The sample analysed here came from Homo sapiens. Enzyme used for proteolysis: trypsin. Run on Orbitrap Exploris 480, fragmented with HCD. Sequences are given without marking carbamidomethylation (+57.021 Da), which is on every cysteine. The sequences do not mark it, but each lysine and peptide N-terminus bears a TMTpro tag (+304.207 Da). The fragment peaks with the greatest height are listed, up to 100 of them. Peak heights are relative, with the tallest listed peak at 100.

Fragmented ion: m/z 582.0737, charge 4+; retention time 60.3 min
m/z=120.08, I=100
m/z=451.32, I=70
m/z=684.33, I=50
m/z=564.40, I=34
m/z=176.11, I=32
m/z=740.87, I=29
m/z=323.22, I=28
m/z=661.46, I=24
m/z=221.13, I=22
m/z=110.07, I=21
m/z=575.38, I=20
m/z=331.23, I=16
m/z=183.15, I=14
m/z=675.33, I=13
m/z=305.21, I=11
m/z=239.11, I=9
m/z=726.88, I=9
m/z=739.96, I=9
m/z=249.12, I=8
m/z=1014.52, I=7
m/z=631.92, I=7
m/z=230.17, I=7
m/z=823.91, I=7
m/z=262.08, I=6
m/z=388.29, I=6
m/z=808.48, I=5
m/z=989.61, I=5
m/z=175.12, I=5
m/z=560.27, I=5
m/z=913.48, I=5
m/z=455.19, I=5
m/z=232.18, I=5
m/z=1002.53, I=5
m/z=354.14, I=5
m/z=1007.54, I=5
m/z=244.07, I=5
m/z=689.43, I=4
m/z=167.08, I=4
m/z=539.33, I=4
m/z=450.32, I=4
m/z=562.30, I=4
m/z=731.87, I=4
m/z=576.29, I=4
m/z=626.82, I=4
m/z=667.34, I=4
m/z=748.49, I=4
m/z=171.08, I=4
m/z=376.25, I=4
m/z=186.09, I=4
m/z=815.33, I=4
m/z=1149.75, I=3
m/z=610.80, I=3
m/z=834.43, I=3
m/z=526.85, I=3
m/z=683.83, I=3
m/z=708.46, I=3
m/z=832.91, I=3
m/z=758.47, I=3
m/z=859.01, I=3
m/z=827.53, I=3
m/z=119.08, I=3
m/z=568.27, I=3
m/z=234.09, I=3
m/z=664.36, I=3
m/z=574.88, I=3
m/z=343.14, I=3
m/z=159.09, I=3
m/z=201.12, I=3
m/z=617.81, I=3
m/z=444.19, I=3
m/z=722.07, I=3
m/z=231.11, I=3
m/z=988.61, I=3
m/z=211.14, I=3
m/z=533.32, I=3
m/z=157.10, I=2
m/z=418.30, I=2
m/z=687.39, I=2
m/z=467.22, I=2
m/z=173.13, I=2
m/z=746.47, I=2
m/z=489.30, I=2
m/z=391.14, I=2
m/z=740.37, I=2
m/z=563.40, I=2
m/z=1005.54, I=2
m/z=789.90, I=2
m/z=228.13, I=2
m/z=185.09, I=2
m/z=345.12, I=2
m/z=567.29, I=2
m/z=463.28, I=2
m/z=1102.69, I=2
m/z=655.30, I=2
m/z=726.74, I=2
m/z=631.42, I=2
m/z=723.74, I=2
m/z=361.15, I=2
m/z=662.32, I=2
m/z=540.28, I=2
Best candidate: FTCTVTHTDLPSPLK, 0.99
Formula: C92[13C]14H171N21[15N]4O30S
Calculated mass: 2324.2695 Da
Mass error: -1.7 ppm
Explained intensity: 61%
Bond coverage: 10 of 14
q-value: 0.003
Neutral mass: 2324.266 Da
Identified fragments:
imm H 110.07
imm F 120.08
int. PS-CO 157.10
int. PS-H2O 167.08
int. TV-CO 173.13
int. LP-CO 183.15
int. PS 185.09
int. TV 201.12
int. LP 211.14
int. TC-CO 234.09
int. TH 239.11
int. TC-H2O 244.07
int. TC 262.08
whole tag 305.21
y3²⁺ 331.23
int. CTV-H2O 343.14
int. HTD 354.14
int. CTV 361.15
y1 451.32
int. THTD 455.19
int. HTDL 467.22
y2 564.40
b7-H2O²⁺ 567.29
b7²⁺ 576.29
b8-H2O²⁺ 617.81
b8²⁺ 626.82
y3 661.46
b9-H2O²⁺ 675.33
b9²⁺ 684.33
b10-H2O²⁺ 731.87
b10²⁺ 740.87
y4 748.49
b12-H2O²⁺ 823.91
y5-H2O 827.53
b12²⁺ 832.91
b5 913.48
b6 1014.52